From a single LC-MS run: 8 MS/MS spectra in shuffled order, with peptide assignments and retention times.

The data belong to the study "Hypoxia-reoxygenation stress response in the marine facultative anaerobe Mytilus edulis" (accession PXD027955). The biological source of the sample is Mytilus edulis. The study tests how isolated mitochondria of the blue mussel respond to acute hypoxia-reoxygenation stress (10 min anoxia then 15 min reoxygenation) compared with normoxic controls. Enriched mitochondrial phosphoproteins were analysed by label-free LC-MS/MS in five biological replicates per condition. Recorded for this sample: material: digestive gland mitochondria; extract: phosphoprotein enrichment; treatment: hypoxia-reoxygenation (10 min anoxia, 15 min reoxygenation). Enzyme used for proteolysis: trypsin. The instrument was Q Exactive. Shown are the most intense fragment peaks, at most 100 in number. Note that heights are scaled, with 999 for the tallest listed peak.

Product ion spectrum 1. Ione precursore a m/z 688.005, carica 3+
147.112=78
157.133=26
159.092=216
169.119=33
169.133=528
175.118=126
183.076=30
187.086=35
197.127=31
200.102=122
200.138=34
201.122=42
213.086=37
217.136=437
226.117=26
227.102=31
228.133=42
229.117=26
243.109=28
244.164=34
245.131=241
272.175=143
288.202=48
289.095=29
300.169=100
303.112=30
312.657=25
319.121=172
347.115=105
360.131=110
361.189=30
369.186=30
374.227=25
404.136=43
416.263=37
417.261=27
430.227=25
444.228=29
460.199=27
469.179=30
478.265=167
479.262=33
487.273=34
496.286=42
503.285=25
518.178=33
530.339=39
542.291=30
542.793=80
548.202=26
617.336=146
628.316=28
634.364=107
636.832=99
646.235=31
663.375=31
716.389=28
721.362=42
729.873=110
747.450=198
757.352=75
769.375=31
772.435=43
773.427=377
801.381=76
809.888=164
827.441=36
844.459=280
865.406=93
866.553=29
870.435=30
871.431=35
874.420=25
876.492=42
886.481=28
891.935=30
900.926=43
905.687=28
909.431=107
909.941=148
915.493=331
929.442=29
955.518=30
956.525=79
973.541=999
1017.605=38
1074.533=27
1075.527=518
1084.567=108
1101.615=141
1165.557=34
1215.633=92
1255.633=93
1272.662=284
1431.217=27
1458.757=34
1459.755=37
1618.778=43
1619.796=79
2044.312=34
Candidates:
* LMAQC[+57.0215]WGNQPELRPSFK	99%
Matched peaks:
mz,ion
147.112,y1
478.265,y4
634.364,y5
747.450,y6
374.227,y6(2+)
876.492,y7
973.541,y8
487.273,y8(2+)
1101.615,y9
1215.633,y10
1272.662,y11
636.832,y11(2+)
1458.757,y12
729.873,y12(2+)
1618.778,y13
809.888,y13(2+)
909.431,y15(2+)
245.131,b2
444.228,b4
617.336,y5-NH3
955.518,y8-H2O
956.525,y8-NH3
1084.567,y9-NH3
542.291,y9-H2O(2+)
542.793,y9-NH3(2+)
1255.633,y11-NH3
628.316,y11-NH3(2+)
721.362,y12-NH3(2+)
801.381,y13-NH3(2+)
865.406,y14-NH3(2+)
900.926,y15-NH3(2+)
217.136,a2
200.102,internal AQ
226.117,internal QP
227.102,internal PE
243.109,internal NQ
289.095,internal QC[+57.0215]
319.121,internal C[+57.0215]W-CO
347.115,internal C[+57.0215]W
360.131,internal AQC[+57.0215]
404.136,internal C[+57.0215]WG
496.286,internal PELR
518.178,internal C[+57.0215]WGN
159.092,W immonium
1459.755,y12 M+1
Recorded at 81.4 min

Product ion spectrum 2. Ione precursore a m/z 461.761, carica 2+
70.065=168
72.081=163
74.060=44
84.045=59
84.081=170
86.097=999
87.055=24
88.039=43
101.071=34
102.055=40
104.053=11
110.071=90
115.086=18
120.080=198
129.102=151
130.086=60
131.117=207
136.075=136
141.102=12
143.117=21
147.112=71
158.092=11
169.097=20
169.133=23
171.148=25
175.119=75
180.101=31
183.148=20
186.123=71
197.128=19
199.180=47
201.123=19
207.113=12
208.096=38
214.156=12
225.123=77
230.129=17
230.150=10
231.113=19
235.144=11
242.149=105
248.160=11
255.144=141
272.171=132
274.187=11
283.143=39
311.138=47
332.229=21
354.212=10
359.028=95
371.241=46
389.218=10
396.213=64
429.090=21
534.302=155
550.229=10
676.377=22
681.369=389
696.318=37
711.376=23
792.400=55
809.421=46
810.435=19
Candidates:
* LQFYVPR	99%
Matched peaks:
mz,ion
175.119,y1
272.171,y2
371.241,y3
534.302,y4
681.369,y5
809.421,y6
242.149,b2
389.218,b3
158.092,y1-NH3
255.144,y2-NH3
354.212,y3-NH3
792.400,y6-NH3
225.123,b2-NH3
214.156,a2
169.133,internal VP-CO
197.128,internal VP
283.143,internal FY-CO
311.138,internal FY
70.065,P immonium
72.081,V immonium
84.045,Q-NH3 immonium
86.097,L/I immonium
101.071,Q immonium
120.080,F immonium
136.075,Y immonium
Recorded at 75.4 min

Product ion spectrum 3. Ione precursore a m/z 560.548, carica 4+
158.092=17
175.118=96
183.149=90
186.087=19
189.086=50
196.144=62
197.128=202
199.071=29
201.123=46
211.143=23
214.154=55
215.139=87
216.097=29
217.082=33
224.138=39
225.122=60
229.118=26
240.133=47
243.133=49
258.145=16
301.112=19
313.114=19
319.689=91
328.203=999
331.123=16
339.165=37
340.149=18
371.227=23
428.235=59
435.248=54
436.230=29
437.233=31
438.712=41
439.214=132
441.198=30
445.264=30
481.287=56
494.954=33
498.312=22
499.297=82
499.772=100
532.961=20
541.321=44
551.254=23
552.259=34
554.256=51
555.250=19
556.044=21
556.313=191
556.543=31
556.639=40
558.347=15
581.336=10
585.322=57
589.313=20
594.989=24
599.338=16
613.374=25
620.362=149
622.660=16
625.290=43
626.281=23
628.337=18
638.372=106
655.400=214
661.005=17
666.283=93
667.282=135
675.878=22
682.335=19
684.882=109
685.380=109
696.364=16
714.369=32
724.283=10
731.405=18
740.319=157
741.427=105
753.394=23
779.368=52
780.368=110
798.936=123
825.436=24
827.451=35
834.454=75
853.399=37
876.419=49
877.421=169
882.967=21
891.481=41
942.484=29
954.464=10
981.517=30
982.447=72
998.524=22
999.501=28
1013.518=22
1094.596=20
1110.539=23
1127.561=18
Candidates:
* QLDTNADLEKIEVDPINRR	99%
Matched peaks:
mz,ion
175.118,y1
445.264,y3
558.347,y4
655.400,y5
328.203,y5(2+)
435.248,y7(2+)
499.772,y8(2+)
556.313,y9(2+)
620.362,y10(2+)
684.882,y11(2+)
741.427,y12(2+)
798.936,y13(2+)
532.961,y13(3+)
834.454,y14(2+)
556.639,y14(3+)
891.481,y15(2+)
628.337,y16(3+)
158.092,y1-NH3
428.235,y3-NH3
541.321,y4-NH3
638.372,y5-NH3
319.689,y5-NH3(2+)
753.394,y6-NH3
981.517,y8-NH3
1094.596,y9-NH3
675.878,y11-H2O(2+)
882.967,y15-NH3(2+)
224.138,b2-H2O
225.122,b2-NH3
339.165,b3-H2O
340.149,b3-NH3
441.198,b4-NH3
554.256,b5-H2O
625.290,b6-H2O
626.281,b6-NH3
740.319,b7-H2O
853.399,b8-H2O
982.447,b9-H2O
1110.539,b10-H2O
214.154,a2
556.044,parent-H2O(4+)
183.149,internal PI-CO
186.087,internal NA
189.086,internal DT-CO
199.071,internal DT-H2O
201.123,internal LD-CO
211.143,internal PI
216.097,internal TN
217.082,internal DT
229.118,internal LD
240.133,internal EK-H2O
258.145,internal EK
301.112,internal NAD
313.114,internal DTN-H2O
331.123,internal DTN
371.227,internal LEK
481.287,internal PINR
685.380,y11(2+) M+1
Probable co-eluting peptide: EIPLDDNFR/2 at m/z 559.78, with b2 243.133, y3 436.230, y4 551.254, y5 666.283, y6 779.368, y7 876.419
Recorded at 82.5 min

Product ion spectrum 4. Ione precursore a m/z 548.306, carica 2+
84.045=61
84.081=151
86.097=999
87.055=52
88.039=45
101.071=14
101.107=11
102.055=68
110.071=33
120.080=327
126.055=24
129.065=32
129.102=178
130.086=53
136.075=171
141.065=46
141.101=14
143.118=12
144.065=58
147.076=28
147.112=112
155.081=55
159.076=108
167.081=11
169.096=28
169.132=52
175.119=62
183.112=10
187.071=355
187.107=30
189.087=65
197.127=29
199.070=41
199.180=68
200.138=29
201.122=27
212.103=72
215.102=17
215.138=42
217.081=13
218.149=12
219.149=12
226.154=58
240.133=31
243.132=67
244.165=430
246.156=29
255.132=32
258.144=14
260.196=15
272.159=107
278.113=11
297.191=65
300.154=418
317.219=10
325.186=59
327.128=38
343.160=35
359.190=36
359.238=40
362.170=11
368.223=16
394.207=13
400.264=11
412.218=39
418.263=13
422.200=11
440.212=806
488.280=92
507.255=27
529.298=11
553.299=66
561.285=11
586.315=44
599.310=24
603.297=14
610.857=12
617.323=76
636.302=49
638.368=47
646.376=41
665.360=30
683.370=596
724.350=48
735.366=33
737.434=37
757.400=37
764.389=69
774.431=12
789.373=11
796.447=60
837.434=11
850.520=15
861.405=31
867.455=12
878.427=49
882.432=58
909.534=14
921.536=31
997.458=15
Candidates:
* GEIIPGGLDPK	99%
Matched peaks:
mz,ion
147.112,y1
244.165,y2
359.190,y3
529.298,y5
586.315,y6
683.370,y7
796.447,y8
909.534,y9
187.071,b2
300.154,b3
129.102,y1-H2O
130.086,y1-NH3
226.154,y2-H2O
665.360,y7-H2O
159.076,a2
272.159,a3
155.081,internal PG
212.103,internal PGG
215.138,internal EI-CO
243.132,internal EI
325.186,internal IPGG
343.160,internal GGLD
440.212,internal PGGLD
84.045,E-H2O immonium
84.081,K-NH3 immonium
86.097,L/I immonium
88.039,D immonium
101.107,K immonium
102.055,E immonium
Recorded at 74.7 min

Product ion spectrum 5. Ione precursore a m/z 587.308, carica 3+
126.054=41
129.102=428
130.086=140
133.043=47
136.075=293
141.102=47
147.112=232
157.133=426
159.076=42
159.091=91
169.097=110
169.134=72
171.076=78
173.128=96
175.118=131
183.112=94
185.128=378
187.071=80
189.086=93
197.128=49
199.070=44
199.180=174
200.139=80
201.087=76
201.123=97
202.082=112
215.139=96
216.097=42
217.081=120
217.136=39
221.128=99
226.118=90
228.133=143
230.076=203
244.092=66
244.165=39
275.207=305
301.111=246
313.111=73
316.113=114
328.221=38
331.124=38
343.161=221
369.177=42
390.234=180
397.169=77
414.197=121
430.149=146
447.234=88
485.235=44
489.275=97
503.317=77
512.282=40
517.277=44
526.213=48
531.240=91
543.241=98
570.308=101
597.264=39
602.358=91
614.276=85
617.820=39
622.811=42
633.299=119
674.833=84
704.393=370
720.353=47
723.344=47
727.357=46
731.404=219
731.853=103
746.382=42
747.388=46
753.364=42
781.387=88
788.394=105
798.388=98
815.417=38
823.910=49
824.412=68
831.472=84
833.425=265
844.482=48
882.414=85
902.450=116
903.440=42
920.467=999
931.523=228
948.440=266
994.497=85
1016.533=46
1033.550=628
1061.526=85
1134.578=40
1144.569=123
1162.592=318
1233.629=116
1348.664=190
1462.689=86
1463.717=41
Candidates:
* IALNDAEISESNIDKK	99%
Matched peaks:
mz,ion
147.112,y1
275.207,y2
390.234,y3
503.317,y4
704.393,y6
920.467,y8
1033.550,y9
517.277,y9(2+)
1162.592,y10
1233.629,y11
1348.664,y12
674.833,y12(2+)
1462.689,y13
731.853,y13(2+)
788.394,y14(2+)
823.910,y15(2+)
185.128,b2
727.357,b7
129.102,y1-H2O
130.086,y1-NH3
815.417,y7-H2O
902.450,y8-H2O
903.440,y8-NH3
723.344,y13-NH3(2+)
157.133,a2
159.076,internal DA-CO
173.128,internal IS-CO
183.112,internal IS-H2O
187.071,internal DA
189.086,internal SE-CO
199.070,internal SE-H2O
200.139,internal LN-CO
201.087,internal AE
201.123,internal IS
202.082,internal SN
217.081,internal SE
228.133,internal LN
230.076,internal ND
301.111,internal NDA
313.111,internal ESN-H2O
316.113,internal DAE
331.124,internal ESN
343.161,internal LND
414.197,internal ALND
824.412,y15(2+) M+1
Probable co-eluting peptide: LLDSLADHYK/2 at m/z 587.81, with y3 447.234, y5 633.299, y6 746.382, y8 948.440, y9 1061.526
Recorded at 67.9 min

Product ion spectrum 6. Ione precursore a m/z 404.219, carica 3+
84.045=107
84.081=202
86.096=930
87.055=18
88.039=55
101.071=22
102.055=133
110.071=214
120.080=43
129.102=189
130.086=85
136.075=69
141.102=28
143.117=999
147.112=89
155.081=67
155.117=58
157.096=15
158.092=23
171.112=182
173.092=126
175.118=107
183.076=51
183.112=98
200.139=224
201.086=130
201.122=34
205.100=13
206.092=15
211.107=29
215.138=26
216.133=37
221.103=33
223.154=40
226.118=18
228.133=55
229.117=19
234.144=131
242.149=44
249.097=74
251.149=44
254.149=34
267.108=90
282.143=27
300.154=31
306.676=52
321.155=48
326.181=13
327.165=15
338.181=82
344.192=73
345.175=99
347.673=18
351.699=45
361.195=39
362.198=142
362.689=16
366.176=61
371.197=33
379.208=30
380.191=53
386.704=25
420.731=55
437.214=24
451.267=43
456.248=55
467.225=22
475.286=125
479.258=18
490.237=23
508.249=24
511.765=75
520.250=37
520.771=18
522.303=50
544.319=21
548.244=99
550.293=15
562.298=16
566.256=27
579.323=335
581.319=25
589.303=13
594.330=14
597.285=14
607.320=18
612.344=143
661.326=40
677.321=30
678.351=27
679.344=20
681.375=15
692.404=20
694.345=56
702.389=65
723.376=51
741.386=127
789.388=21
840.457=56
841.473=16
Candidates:
* GLEAVEHIQSK	99%
Matched peaks:
mz,ion
147.112,y1
234.144,y2
362.198,y3
475.286,y4
612.344,y5
306.676,y5(2+)
741.386,y6
840.457,y7
420.731,y7(2+)
456.248,y8(2+)
520.771,y9(2+)
171.112,b2
300.154,b3
129.102,y1-H2O
130.086,y1-NH3
216.133,y2-H2O
344.192,y3-H2O
345.175,y3-NH3
173.092,y3-NH3(2+)
594.330,y5-H2O
723.376,y6-H2O
511.765,y9-H2O(2+)
282.143,b3-H2O
143.117,a2
183.076,internal EA-H2O
201.086,internal EA
201.122,internal VE-CO
211.107,internal VE-H2O
223.154,internal HI-CO
229.117,internal VE
242.149,internal IQ
249.097,internal EH-H2O
251.149,internal HI
267.108,internal EH
366.176,internal VEH
379.208,internal HIQ
380.191,internal EHI
437.214,internal AVEH
479.258,internal VEHI
508.249,internal EHIQ
84.045,E-H2O immonium
84.081,K-NH3 immonium
86.096,L/I immonium
101.071,Q immonium
102.055,E immonium
110.071,H immonium
Recorded at 49.0 min

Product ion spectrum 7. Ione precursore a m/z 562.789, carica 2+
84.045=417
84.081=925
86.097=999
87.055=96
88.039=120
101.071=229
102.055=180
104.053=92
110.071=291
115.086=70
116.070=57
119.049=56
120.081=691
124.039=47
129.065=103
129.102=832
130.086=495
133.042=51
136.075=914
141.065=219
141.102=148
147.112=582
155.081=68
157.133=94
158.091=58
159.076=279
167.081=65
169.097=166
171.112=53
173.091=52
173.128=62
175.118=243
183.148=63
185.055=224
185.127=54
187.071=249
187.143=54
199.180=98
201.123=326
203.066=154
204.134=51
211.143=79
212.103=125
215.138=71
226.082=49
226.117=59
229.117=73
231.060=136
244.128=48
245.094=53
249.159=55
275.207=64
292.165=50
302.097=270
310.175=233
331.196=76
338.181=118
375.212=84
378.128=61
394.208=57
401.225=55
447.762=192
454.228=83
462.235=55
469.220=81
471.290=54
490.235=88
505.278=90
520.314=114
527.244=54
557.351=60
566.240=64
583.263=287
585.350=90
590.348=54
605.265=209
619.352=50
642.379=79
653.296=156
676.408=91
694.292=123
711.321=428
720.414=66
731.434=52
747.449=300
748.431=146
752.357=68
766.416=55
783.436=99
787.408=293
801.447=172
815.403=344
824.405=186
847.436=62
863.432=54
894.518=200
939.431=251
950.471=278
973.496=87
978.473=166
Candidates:
* DDFARPLYK	99%
Matched peaks:
mz,ion
147.112,y1
310.175,y2
520.314,y4
676.408,y5
747.449,y6
894.518,y7
447.762,y7(2+)
505.278,y8(2+)
231.060,b2
378.128,b3
605.265,b5
815.403,b7
978.473,b8
129.102,y1-H2O
130.086,y1-NH3
292.165,y2-H2O
88.039,a1
203.066,a2
787.408,a7
950.471,a8
375.212,internal FAR
84.081,K-NH3 immonium
86.097,L/I immonium
120.081,F immonium
136.075,Y immonium
Recorded at 58.8 min

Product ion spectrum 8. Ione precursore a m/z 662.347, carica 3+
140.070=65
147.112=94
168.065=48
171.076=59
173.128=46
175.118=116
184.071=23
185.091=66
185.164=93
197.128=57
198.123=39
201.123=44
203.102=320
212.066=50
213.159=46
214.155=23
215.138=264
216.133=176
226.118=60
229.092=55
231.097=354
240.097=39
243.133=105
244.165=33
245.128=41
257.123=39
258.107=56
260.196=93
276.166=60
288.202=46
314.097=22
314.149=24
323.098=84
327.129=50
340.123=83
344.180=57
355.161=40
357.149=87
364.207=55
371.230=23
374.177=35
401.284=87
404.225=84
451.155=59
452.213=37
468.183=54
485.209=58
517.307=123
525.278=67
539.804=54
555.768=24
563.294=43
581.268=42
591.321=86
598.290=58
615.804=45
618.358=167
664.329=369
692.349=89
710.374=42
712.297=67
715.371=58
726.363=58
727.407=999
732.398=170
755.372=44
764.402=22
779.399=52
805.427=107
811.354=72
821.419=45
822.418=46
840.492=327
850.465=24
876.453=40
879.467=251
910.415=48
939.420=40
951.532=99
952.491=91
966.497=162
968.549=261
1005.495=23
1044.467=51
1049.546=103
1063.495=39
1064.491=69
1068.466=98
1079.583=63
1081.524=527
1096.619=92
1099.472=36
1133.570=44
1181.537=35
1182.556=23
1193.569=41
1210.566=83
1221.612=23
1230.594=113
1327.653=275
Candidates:
* TEIVSKPPQEMEVQEIK	99%
Matched peaks:
mz,ion
147.112,y1
260.196,y2
876.453,y7
1005.495,y8
1230.594,y10
615.804,y10(2+)
1327.653,y11
664.329,y11(2+)
821.419,y14(2+)
231.097,b2
344.180,b3
371.230,y3-H2O
727.407,y6-H2O
364.207,y6-H2O(2+)
726.363,b13-NH3(2+)
203.102,a2
355.161,internal PQE
452.213,internal PPQE
712.297,internal PPQEME
Probable co-eluting peptide: NNQQLPNDILR/2 at m/z 662.86, with y1 175.118, b2 229.092, y2 288.202, b3 357.149, y3 401.284, b4 485.209, b5 598.290, y7 840.492, y8 968.549
Recorded at 67.3 min